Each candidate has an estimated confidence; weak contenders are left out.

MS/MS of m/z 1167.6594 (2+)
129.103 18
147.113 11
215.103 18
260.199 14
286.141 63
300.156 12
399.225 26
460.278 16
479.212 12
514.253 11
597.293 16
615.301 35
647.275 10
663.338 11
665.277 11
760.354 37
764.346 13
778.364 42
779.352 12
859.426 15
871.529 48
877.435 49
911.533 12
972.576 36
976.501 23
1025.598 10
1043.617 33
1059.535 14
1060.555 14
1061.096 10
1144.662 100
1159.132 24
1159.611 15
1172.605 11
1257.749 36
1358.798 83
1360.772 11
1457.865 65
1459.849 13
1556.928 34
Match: DVAIDTYVVTITATPSKVAELK 90%
PTMs: none; Molecular formula: C105H176N24O35; Error: +13.4 ppm; Cleavages seen: 16 of 21; From protein: Type-2 serine--tRNA ligase (serS, O30520); Position in protein: 95-116; Neutral mass: 2333.304 Da
Peak annotations:
129.103 18 y1-18
147.113 11 y1
215.103 18 b2
260.199 14 y2
286.141 63 b3
300.156 12 int. AID
399.225 26 b4
460.278 16 y4
479.212 12 int. DTYV
514.253 11 b5
597.293 16 b6-18
615.301 35 b6
647.275 10 ?
663.338 11 ?
665.277 11 ?
760.354 37 b7-18
764.346 13 ?
778.364 42 b7
779.352 12 ?
859.426 15 b8-18
871.529 48 y8
877.435 49 b8
911.533 12 ?
972.576 36 y9
976.501 23 b9
1025.598 10 y10-18
1043.617 33 y10
1059.535 14 b10-18
1060.555 14 ?
1061.096 10 ?
1144.662 100 y11
1159.132 24 parent-17^2
1159.611 15 ?
1172.605 11 ?
1257.749 36 y12
1358.798 83 y13
1360.772 11 ?
1457.865 65 y14
1459.849 13 ?
1556.928 34 y15

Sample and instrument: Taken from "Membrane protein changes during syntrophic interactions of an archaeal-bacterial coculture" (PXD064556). Species in the dataset: Nitratidesulfovibrio vulgaris str. Hildenborough and Methanococcus maripaludis S2. Recorded for this sample: material: whole cells; medium: CCMA medium, anaerobic, 37 °C; time: stationary phase. Proteolysis was carried out with trypsin. Instrument used: Orbitrap Exploris 480. Fragmentation used: HCD.